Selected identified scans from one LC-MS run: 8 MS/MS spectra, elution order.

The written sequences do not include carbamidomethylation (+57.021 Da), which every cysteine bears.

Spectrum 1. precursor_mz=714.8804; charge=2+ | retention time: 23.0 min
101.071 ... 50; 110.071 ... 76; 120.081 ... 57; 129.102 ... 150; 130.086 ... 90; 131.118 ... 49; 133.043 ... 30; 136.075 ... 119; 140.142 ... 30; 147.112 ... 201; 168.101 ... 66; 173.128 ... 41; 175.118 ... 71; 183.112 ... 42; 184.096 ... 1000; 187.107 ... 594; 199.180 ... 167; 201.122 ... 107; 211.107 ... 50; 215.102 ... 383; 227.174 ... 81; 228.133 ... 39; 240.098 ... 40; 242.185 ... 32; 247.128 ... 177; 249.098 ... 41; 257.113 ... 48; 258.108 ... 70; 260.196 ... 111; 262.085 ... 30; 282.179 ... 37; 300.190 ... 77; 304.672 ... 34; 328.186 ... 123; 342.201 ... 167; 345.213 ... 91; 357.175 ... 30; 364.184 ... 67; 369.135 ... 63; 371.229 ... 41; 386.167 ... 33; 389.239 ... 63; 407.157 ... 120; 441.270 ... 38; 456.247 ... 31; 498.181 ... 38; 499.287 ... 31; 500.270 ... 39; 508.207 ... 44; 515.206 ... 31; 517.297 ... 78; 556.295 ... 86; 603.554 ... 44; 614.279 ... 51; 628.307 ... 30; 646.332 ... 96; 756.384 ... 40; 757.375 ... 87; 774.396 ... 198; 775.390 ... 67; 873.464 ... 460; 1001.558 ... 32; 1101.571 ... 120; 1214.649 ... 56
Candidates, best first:
- DVLK[+100.0160]VQEQELK, probability 99%
Elemental formula: C62H105N15O23
Marked peaks:
101.071 ... 50 Q immonium; 110.071 ... 76 ?; 120.081 ... 57 ?; 129.102 ... 150 y1-H2O; 130.086 ... 90 y1-NH3; 131.118 ... 49 ?; 133.043 ... 30 ?; 136.075 ... 119 ?; 140.142 ... 30 ?; 147.112 ... 201 y1; 168.101 ... 66 ?; 173.128 ... 41 ?; 175.118 ... 71 ?; 183.112 ... 42 ?; 184.096 ... 1000 ?; 187.107 ... 594 a2; 199.180 ... 167 ?; 201.122 ... 107 ?; 211.107 ... 50 ?; 215.102 ... 383 b2; 227.174 ... 81 ?; 228.133 ... 39 int VQ; 240.098 ... 40 int QE-H2O; 242.185 ... 32 y2-H2O; 247.128 ... 177 ?; 249.098 ... 41 ?; 257.113 ... 48 ?; 258.108 ... 70 int QE; 260.196 ... 111 y2; 262.085 ... 30 ?; 282.179 ... 37 ?; 300.190 ... 77 a3; 304.672 ... 34 ?; 328.186 ... 123 b3; 342.201 ... 167 int LK[+100.0160]; 345.213 ... 91 ?; 357.175 ... 30 int VQE; 364.184 ... 67 ?; 369.135 ... 63 ?; 371.229 ... 41 y3-H2O; 386.167 ... 33 int QEQ; 389.239 ... 63 y3; 407.157 ... 120 ?; 441.270 ... 38 int VLK[+100.0160]; 456.247 ... 31 int K[+100.0160]VQ; 498.181 ... 38 ?; 499.287 ... 31 y4-H2O; 500.270 ... 39 y4-NH3; 508.207 ... 44 ?; 515.206 ... 31 int QEQE; 517.297 ... 78 y4; 556.295 ... 86 b4; 603.554 ... 44 ?; 614.279 ... 51 ?; 628.307 ... 30 ?; 646.332 ... 96 y5; 756.384 ... 40 y6-H2O; 757.375 ... 87 y6-NH3; 774.396 ... 198 y6; 775.390 ... 67 ?; 873.464 ... 460 y7; 1001.558 ... 32 ?; 1101.571 ... 120 y8; 1214.649 ... 56 y9

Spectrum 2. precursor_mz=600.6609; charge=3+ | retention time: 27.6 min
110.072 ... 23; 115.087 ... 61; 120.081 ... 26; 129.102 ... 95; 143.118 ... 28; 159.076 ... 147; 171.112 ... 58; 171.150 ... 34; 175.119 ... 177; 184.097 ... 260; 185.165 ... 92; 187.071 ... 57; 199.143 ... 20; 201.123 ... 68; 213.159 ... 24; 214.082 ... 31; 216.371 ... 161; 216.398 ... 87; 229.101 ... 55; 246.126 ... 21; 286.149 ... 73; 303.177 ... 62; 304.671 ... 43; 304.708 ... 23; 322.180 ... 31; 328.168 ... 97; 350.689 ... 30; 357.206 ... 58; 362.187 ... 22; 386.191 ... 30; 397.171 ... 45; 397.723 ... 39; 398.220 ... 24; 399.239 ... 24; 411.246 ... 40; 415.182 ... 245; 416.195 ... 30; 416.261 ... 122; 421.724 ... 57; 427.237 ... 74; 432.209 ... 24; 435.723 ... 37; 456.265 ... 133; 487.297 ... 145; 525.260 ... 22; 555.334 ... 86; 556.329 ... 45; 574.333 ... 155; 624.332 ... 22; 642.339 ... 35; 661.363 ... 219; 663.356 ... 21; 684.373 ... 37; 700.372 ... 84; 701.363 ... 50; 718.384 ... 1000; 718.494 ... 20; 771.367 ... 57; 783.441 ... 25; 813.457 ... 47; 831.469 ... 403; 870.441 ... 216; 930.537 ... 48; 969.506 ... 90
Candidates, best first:
- DAK[+100.0160]KPMVVLGSSALQR, probability 95%
Elemental formula: C77H134N22O25S
Marked peaks:
110.072 ... 23 ?; 115.087 ... 61 ?; 120.081 ... 26 ?; 129.102 ... 95 ?; 143.118 ... 28 int LG-CO; 159.076 ... 147 a2; 171.112 ... 58 int LG; 171.150 ... 34 int VV-CO; 175.119 ... 177 y1; 184.097 ... 260 ?; 185.165 ... 92 int VL-CO; 187.071 ... 57 b2; 199.143 ... 20 int VV; 201.123 ... 68 ?; 213.159 ... 24 int VL; 214.082 ... 31 ?; 216.371 ... 161 ?; 216.398 ... 87 ?; 229.101 ... 55 int PM; 246.126 ... 21 ?; 286.149 ... 73 y2-NH3; 303.177 ... 62 y2; 304.671 ... 43 ?; 304.708 ... 23 ?; 322.180 ... 31 y6-H2O(2+); 328.168 ... 97 int PMV; 350.689 ... 30 y7-H2O(2+); 357.206 ... 58 ?; 362.187 ... 22 ?; 386.191 ... 30 b6(2+); 397.171 ... 45 b3-H2O; 397.723 ... 39 ?; 398.220 ... 24 ?; 399.239 ... 24 y3-NH3; 411.246 ... 40 ?; 415.182 ... 245 b3; 416.195 ... 30 ?; 416.261 ... 122 y3; 421.724 ... 57 ?; 427.237 ... 74 int PMVV; 432.209 ... 24 ?; 435.723 ... 37 b7(2+); 456.265 ... 133 int KPMV; 487.297 ... 145 y4; 525.260 ... 22 ?; 555.334 ... 86 ?; 556.329 ... 45 ?; 574.333 ... 155 y5; 624.332 ... 22 ?; 642.339 ... 35 ?; 661.363 ... 219 y6; 663.356 ... 21 ?; 684.373 ... 37 ?; 700.372 ... 84 y7-H2O; 701.363 ... 50 y7-NH3; 718.384 ... 1000 y7; 718.494 ... 20 ?; 771.367 ... 57 b6; 783.441 ... 25 ?; 813.457 ... 47 y8-H2O; 831.469 ... 403 y8; 870.441 ... 216 b7; 930.537 ... 48 y9; 969.506 ... 90 b8

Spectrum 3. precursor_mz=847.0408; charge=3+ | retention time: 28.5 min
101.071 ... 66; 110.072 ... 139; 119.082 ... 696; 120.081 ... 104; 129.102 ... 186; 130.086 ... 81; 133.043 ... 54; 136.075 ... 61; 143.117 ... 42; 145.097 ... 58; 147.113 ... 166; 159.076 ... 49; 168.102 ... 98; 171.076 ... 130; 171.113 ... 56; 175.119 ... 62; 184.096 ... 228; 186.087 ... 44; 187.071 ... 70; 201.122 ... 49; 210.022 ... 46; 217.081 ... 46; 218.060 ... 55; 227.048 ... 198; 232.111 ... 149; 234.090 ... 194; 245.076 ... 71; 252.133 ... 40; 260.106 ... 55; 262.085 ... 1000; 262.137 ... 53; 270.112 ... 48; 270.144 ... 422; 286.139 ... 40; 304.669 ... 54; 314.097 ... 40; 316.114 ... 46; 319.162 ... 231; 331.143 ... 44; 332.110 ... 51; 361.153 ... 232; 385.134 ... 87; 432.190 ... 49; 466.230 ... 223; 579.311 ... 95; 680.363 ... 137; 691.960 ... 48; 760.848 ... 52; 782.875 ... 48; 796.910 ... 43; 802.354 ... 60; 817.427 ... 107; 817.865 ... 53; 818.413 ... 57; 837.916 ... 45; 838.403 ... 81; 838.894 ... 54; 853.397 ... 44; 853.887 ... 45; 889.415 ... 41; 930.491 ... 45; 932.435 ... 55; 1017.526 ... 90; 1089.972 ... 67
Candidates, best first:
- TCVADESAANCDK[+100.0160]SLHTLFGDK, probability 99%
Elemental formula: C104H163N29O41S2
Marked peaks:
101.071 ... 66 ?; 110.072 ... 139 H immonium; 119.082 ... 696 ?; 120.081 ... 104 F immonium; 129.102 ... 186 y1-H2O; 130.086 ... 81 y1-NH3; 133.043 ... 54 C(cam) immonium; 136.075 ... 61 ?; 143.117 ... 42 int VA-CO; 145.097 ... 58 ?; 147.113 ... 166 y1; 159.076 ... 49 int SA; 168.102 ... 98 ?; 171.076 ... 130 ?; 171.113 ... 56 int VA; 175.119 ... 62 ?; 184.096 ... 228 ?; 186.087 ... 44 int AN; 187.071 ... 70 int AD; 201.122 ... 49 int SL; 210.022 ... 46 ?; 217.081 ... 46 int ES; 218.060 ... 55 ?; 227.048 ... 198 ?; 232.111 ... 149 int CV-CO; 234.090 ... 194 a2; 245.076 ... 71 int DE; 252.133 ... 40 ?; 260.106 ... 55 int CV; 262.085 ... 1000 b2; 262.137 ... 53 y2; 270.112 ... 48 ?; 270.144 ... 422 ?; 286.139 ... 40 int VAD; 304.669 ... 54 ?; 314.097 ... 40 int DES-H2O; 316.114 ... 46 int ADE; 319.162 ... 231 y3; 331.143 ... 44 int CVA; 332.110 ... 51 int DES; 361.153 ... 232 b3; 385.134 ... 87 ?; 432.190 ... 49 b4; 466.230 ... 223 y4; 579.311 ... 95 y5; 680.363 ... 137 y6; 691.960 ... 48 ?; 760.848 ... 52 y12(2+); 782.875 ... 48 ?; 796.910 ... 43 ?; 802.354 ... 60 ?; 817.427 ... 107 y7; 817.865 ... 53 y13(2+); 818.413 ... 57 ?; 837.916 ... 45 ?; 838.403 ... 81 ?; 838.894 ... 54 ?; 853.397 ... 44 y14(2+); 853.887 ... 45 ?; 889.415 ... 41 ?; 930.491 ... 45 y8; 932.435 ... 55 y16(2+); 1017.526 ... 90 y9; 1089.972 ... 67 y19(2+)

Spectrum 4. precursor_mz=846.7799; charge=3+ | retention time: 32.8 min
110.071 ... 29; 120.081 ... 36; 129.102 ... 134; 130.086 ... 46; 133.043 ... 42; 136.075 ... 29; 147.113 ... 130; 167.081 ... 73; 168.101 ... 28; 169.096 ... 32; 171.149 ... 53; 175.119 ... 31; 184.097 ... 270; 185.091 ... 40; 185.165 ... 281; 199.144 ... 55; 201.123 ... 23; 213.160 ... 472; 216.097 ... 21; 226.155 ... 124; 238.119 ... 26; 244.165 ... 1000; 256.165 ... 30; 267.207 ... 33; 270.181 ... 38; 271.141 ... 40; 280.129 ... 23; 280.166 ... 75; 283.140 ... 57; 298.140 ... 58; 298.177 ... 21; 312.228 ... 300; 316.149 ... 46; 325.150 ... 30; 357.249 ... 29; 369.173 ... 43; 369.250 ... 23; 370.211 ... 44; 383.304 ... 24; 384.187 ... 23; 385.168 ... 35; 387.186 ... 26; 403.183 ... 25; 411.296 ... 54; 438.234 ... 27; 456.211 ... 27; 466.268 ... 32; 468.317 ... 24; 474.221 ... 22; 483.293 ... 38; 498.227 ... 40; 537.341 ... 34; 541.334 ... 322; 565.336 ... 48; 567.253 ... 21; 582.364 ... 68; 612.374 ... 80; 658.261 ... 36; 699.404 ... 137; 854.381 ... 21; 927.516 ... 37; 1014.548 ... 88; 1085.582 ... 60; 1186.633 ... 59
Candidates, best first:
- VIVVGNPANTNCLTASK[+100.0160]SAPSIPK, probability 99%
Elemental formula: C109H184N30O37S
Marked peaks:
110.071 ... 29 ?; 120.081 ... 36 ?; 129.102 ... 134 y1-H2O; 130.086 ... 46 y1-NH3; 133.043 ... 42 C(cam) immonium; 136.075 ... 29 ?; 147.113 ... 130 y1; 167.081 ... 73 int PS-H2O; 168.101 ... 28 ?; 169.096 ... 32 int PA; 171.149 ... 53 int VV-CO; 175.119 ... 31 ?; 184.097 ... 270 ?; 185.091 ... 40 int PS; 185.165 ... 281 a2; 199.144 ... 55 int VV; 201.123 ... 23 int SI; 213.160 ... 472 b2; 216.097 ... 21 int NT; 226.155 ... 124 y2-H2O; 238.119 ... 26 ?; 244.165 ... 1000 y2; 256.165 ... 30 int VVG; 267.207 ... 33 ?; 270.181 ... 38 ?; 271.141 ... 40 int VGN; 280.129 ... 23 ?; 280.166 ... 75 ?; 283.140 ... 57 int NPA; 298.140 ... 58 int SK[+100.0160]-H2O; 298.177 ... 21 y6-NH3(2+); 312.228 ... 300 b3; 316.149 ... 46 int SK[+100.0160]; 325.150 ... 30 ?; 357.249 ... 29 y3; 369.173 ... 43 ?; 369.250 ... 23 int IVVG; 370.211 ... 44 int VVGN; 383.304 ... 24 a4; 384.187 ... 23 int PANT; 385.168 ... 35 ?; 387.186 ... 26 int ASK[+100.0160]; 403.183 ... 25 int SK[+100.0160]S; 411.296 ... 54 b4; 438.234 ... 27 ?; 456.211 ... 27 ?; 466.268 ... 32 ?; 468.317 ... 24 b5; 474.221 ... 22 int ASK[+100.0160]S; 483.293 ... 38 ?; 498.227 ... 40 int PANTN; 537.341 ... 34 ?; 541.334 ... 322 y5; 565.336 ... 48 b6-NH3; 567.253 ... 21 ?; 582.364 ... 68 b6; 612.374 ... 80 y6; 658.261 ... 36 int PANTNC; 699.404 ... 137 y7; 854.381 ... 21 ?; 927.516 ... 37 y8; 1014.548 ... 88 y9; 1085.582 ... 60 y10; 1186.633 ... 59 y11

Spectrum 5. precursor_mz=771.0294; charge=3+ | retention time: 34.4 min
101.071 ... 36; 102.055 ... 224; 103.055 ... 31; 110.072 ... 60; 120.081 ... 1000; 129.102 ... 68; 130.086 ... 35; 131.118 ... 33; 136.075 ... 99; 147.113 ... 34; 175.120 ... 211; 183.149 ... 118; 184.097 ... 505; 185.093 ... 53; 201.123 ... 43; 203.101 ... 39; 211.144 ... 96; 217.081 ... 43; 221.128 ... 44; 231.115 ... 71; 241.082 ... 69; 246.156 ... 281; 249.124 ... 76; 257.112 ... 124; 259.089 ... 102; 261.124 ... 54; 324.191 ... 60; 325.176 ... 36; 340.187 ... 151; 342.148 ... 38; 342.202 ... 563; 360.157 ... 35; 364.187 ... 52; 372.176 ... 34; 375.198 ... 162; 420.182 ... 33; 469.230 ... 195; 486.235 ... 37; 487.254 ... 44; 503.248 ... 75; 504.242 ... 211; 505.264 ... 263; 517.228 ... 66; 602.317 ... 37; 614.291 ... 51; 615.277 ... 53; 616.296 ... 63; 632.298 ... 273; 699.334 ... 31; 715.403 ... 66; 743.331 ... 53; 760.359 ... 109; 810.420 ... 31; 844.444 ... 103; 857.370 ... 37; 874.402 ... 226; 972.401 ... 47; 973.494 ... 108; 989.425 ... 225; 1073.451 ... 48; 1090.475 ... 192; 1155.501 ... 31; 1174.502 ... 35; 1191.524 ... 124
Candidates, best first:
- LK[+100.0160]YPLEEFTTDNQQEEAR, probability 99%
Elemental formula: C100H151N25O38
Marked peaks:
101.071 ... 36 Q immonium; 102.055 ... 224 E immonium; 103.055 ... 31 ?; 110.072 ... 60 ?; 120.081 ... 1000 F immonium; 129.102 ... 68 ?; 130.086 ... 35 ?; 131.118 ... 33 ?; 136.075 ... 99 Y immonium; 147.113 ... 34 ?; 175.120 ... 211 y1; 183.149 ... 118 int PL-CO; 184.097 ... 505 ?; 185.093 ... 53 int TT-H2O; 201.123 ... 43 ?; 203.101 ... 39 int TT; 211.144 ... 96 int PL; 217.081 ... 43 int TD; 221.128 ... 44 int FT-CO; 231.115 ... 71 int FT-H2O; 241.082 ... 69 ?; 246.156 ... 281 y2; 249.124 ... 76 int FT; 257.112 ... 124 ?; 259.089 ... 102 ?; 261.124 ... 54 int YP; 324.191 ... 60 b2-H2O; 325.176 ... 36 b2-NH3; 340.187 ... 151 int PLE; 342.148 ... 38 ?; 342.202 ... 563 b2; 360.157 ... 35 ?; 364.187 ... 52 ?; 372.176 ... 34 int LEE; 375.198 ... 162 y3; 420.182 ... 33 ?; 469.230 ... 195 int PLEE; 486.235 ... 37 y4-H2O; 487.254 ... 44 ?; 503.248 ... 75 int YPLE; 504.242 ... 211 y4; 505.264 ... 263 b3; 517.228 ... 66 ?; 602.317 ... 37 b4; 614.291 ... 51 y5-H2O; 615.277 ... 53 y5-NH3; 616.296 ... 63 int PLEEF; 632.298 ... 273 y5; 699.334 ... 31 ?; 715.403 ... 66 b5; 743.331 ... 53 y6-NH3; 760.359 ... 109 y6; 810.420 ... 31 ?; 844.444 ... 103 b6; 857.370 ... 37 y7-NH3; 874.402 ... 226 y7; 972.401 ... 47 y8-NH3; 973.494 ... 108 b7; 989.425 ... 225 y8; 1073.451 ... 48 y9-NH3; 1090.475 ... 192 y9; 1155.501 ... 31 ?; 1174.502 ... 35 y10-NH3; 1191.524 ... 124 y10

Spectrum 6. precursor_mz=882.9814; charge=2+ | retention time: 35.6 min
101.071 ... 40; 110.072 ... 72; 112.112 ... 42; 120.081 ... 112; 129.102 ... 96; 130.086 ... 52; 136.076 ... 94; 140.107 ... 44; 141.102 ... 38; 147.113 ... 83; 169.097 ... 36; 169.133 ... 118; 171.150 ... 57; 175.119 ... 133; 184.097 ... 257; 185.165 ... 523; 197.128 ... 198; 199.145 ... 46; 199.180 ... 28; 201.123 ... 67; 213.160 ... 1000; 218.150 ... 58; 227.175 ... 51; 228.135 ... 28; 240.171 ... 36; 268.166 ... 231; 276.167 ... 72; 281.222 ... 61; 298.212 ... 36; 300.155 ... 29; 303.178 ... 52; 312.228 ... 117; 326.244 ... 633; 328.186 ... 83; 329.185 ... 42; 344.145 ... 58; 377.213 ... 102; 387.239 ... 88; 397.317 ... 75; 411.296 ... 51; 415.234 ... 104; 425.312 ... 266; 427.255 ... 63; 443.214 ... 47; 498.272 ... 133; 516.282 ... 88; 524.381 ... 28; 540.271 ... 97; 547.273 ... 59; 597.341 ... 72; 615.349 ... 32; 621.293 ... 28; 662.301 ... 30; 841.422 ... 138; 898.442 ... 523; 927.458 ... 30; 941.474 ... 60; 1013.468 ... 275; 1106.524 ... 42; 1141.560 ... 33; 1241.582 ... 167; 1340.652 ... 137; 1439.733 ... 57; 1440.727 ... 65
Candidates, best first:
- VIIVVK[+100.0160]DGPGFYTTR, probability 99%
Elemental formula: C82H129N19O24
Marked peaks:
101.071 ... 40 ?; 110.072 ... 72 ?; 112.112 ... 42 ?; 120.081 ... 112 F immonium; 129.102 ... 96 ?; 130.086 ... 52 ?; 136.076 ... 94 Y immonium; 140.107 ... 44 ?; 141.102 ... 38 ?; 147.113 ... 83 ?; 169.097 ... 36 ?; 169.133 ... 118 ?; 171.150 ... 57 int VV-CO; 175.119 ... 133 y1; 184.097 ... 257 ?; 185.165 ... 523 a2; 197.128 ... 198 ?; 199.145 ... 46 int VV; 199.180 ... 28 int II-CO; 201.123 ... 67 ?; 213.160 ... 1000 b2; 218.150 ... 58 ?; 227.175 ... 51 int II; 228.135 ... 28 ?; 240.171 ... 36 ?; 268.166 ... 231 ?; 276.167 ... 72 y2; 281.222 ... 61 ?; 298.212 ... 36 ?; 300.155 ... 29 ?; 303.178 ... 52 ?; 312.228 ... 117 int IVV; 326.244 ... 633 b3; 328.186 ... 83 int VK[+100.0160]; 329.185 ... 42 ?; 344.145 ... 58 int K[+100.0160]D; 377.213 ... 102 y3; 387.239 ... 88 ?; 397.317 ... 75 a4; 411.296 ... 51 ?; 415.234 ... 104 ?; 425.312 ... 266 b4; 427.255 ... 63 int VVK[+100.0160]; 443.214 ... 47 int VK[+100.0160]D; 498.272 ... 133 ?; 516.282 ... 88 ?; 524.381 ... 28 b5; 540.271 ... 97 ?; 547.273 ... 59 ?; 597.341 ... 72 ?; 615.349 ... 32 ?; 621.293 ... 28 y10(2+); 662.301 ... 30 ?; 841.422 ... 138 y7; 898.442 ... 523 y8; 927.458 ... 30 ?; 941.474 ... 60 ?; 1013.468 ... 275 y9; 1106.524 ... 42 ?; 1141.560 ... 33 ?; 1241.582 ... 167 y10; 1340.652 ... 137 y11; 1439.733 ... 57 ?; 1440.727 ... 65 ?

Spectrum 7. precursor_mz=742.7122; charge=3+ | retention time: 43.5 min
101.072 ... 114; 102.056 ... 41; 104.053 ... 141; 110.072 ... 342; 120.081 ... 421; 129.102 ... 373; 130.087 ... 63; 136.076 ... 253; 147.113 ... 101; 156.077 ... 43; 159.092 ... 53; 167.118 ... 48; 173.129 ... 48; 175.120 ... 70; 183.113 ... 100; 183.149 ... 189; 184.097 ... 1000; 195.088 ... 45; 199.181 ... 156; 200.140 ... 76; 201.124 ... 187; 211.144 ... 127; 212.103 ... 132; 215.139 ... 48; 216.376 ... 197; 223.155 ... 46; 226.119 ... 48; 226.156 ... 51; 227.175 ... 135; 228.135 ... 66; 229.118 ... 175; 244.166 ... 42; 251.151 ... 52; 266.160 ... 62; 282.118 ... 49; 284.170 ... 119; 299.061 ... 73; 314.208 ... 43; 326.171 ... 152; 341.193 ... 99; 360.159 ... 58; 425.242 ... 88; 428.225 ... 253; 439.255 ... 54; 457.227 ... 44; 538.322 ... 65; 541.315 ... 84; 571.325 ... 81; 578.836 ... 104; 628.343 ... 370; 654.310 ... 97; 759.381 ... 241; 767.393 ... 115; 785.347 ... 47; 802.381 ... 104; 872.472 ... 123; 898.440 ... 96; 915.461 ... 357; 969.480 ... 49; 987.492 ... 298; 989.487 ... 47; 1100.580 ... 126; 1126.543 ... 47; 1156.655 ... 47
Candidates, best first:
- IPLDVNDMK[+100.0160]IDLMSISGHK, probability 99%
Elemental formula: C96H160N24O32S2
Marked peaks:
101.072 ... 114 ?; 102.056 ... 41 ?; 104.053 ... 141 M immonium; 110.072 ... 342 H immonium; 120.081 ... 421 ?; 129.102 ... 373 y1-H2O; 130.087 ... 63 y1-NH3; 136.076 ... 253 ?; 147.113 ... 101 y1; 156.077 ... 43 ?; 159.092 ... 53 ?; 167.118 ... 48 ?; 173.129 ... 48 ?; 175.120 ... 70 ?; 183.113 ... 100 ?; 183.149 ... 189 a2; 184.097 ... 1000 ?; 195.088 ... 45 ?; 199.181 ... 156 ?; 200.140 ... 76 ?; 201.124 ... 187 ?; 211.144 ... 127 b2; 212.103 ... 132 ?; 215.139 ... 48 ?; 216.376 ... 197 ?; 223.155 ... 46 ?; 226.119 ... 48 ?; 226.156 ... 51 ?; 227.175 ... 135 ?; 228.135 ... 66 ?; 229.118 ... 175 ?; 244.166 ... 42 ?; 251.151 ... 52 ?; 266.160 ... 62 y2-H2O; 282.118 ... 49 int SGH; 284.170 ... 119 y2; 299.061 ... 73 ?; 314.208 ... 43 ?; 326.171 ... 152 int PLD; 341.193 ... 99 y3; 360.159 ... 58 int DLM; 425.242 ... 88 int PLDV; 428.225 ... 253 y4; 439.255 ... 54 b4; 457.227 ... 44 int K[+100.0160]ID; 538.322 ... 65 b5; 541.315 ... 84 y5; 571.325 ... 81 ?; 578.836 ... 104 ?; 628.343 ... 370 y6; 654.310 ... 97 int PLDVND; 759.381 ... 241 y7; 767.393 ... 115 b7; 785.347 ... 47 ?; 802.381 ... 104 ?; 872.472 ... 123 y8; 898.440 ... 96 b8; 915.461 ... 357 ?; 969.480 ... 49 y9-H2O; 987.492 ... 298 y9; 989.487 ... 47 ?; 1100.580 ... 126 y10; 1126.543 ... 47 b9; 1156.655 ... 47 ?

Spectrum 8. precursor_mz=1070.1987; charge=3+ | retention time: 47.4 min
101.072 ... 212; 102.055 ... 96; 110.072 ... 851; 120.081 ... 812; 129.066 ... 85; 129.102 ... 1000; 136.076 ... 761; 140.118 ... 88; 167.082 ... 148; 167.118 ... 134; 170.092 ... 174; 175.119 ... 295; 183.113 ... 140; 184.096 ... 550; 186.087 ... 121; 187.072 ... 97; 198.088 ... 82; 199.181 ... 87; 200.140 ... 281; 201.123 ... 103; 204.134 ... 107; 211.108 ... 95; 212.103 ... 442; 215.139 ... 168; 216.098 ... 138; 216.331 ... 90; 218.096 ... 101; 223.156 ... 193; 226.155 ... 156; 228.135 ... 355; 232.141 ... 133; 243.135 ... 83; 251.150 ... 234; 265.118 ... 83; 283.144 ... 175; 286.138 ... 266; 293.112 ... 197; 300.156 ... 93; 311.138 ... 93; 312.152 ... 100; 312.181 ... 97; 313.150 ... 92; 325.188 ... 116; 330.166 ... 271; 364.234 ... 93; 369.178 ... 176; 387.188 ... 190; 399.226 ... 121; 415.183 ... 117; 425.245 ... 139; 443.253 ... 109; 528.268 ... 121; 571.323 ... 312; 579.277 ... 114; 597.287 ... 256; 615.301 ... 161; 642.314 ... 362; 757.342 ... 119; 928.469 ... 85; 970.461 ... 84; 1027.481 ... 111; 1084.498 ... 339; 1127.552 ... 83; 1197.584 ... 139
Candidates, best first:
- GDITK[+100.0160]LEVDAIVNAANSSLLGGGGVDGCIHR, probability 90%
Elemental formula: C134H222N40O49S
Marked peaks:
101.072 ... 212 ?; 102.055 ... 96 E immonium; 110.072 ... 851 H immonium; 120.081 ... 812 ?; 129.066 ... 85 ?; 129.102 ... 1000 ?; 136.076 ... 761 ?; 140.118 ... 88 ?; 167.082 ... 148 ?; 167.118 ... 134 ?; 170.092 ... 174 ?; 175.119 ... 295 y1; 183.113 ... 140 ?; 184.096 ... 550 ?; 186.087 ... 121 ?; 187.072 ... 97 ?; 198.088 ... 82 ?; 199.181 ... 87 ?; 200.140 ... 281 ?; 201.123 ... 103 ?; 204.134 ... 107 ?; 211.108 ... 95 ?; 212.103 ... 442 ?; 215.139 ... 168 ?; 216.098 ... 138 ?; 216.331 ... 90 ?; 218.096 ... 101 ?; 223.156 ... 193 ?; 226.155 ... 156 ?; 228.135 ... 355 int LGG; 232.141 ... 133 ?; 243.135 ... 83 ?; 251.150 ... 234 ?; 265.118 ... 83 ?; 283.144 ... 175 ?; 286.138 ... 266 b3; 293.112 ... 197 ?; 300.156 ... 93 int DAI; 311.138 ... 93 ?; 312.152 ... 100 ?; 312.181 ... 97 y2; 313.150 ... 92 y5-NH3(2+); 325.188 ... 116 ?; 330.166 ... 271 int DIT; 364.234 ... 93 ?; 369.178 ... 176 b4-H2O; 387.188 ... 190 b4; 399.226 ... 121 int VDAI; 415.183 ... 117 int EVDA; 425.245 ... 139 ?; 443.253 ... 109 int ITK[+100.0160]; 528.268 ... 121 ?; 571.323 ... 312 ?; 579.277 ... 114 ?; 597.287 ... 256 b5-H2O; 615.301 ... 161 b5; 642.314 ... 362 y5; 757.342 ... 119 y6; 928.469 ... 85 ?; 970.461 ... 84 y9; 1027.481 ... 111 y10; 1084.498 ... 339 y11; 1127.552 ... 83 ?; 1197.584 ... 139 y12

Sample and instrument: The sample is from Mus musculus. The study asks how lysine succinylation of brain proteins changes after intracerebral hemorrhage in mice. Hemorrhage was induced by collagenase injection into the left striatum, with saline-injected sham controls. Brain tissue was taken 3 days later for label-free quantitative succinylproteomics, with three biological replicates per group. Recorded for this sample: strain: C57BL/6; material: brain tissue; treatment: sham (saline injection); time: 3 days after surgery; extract: succinyllysine-enriched peptides. The proteins had been digested by trypsin. For these measurements the instrument was Q Exactive HF and fragmentation was done by HCD.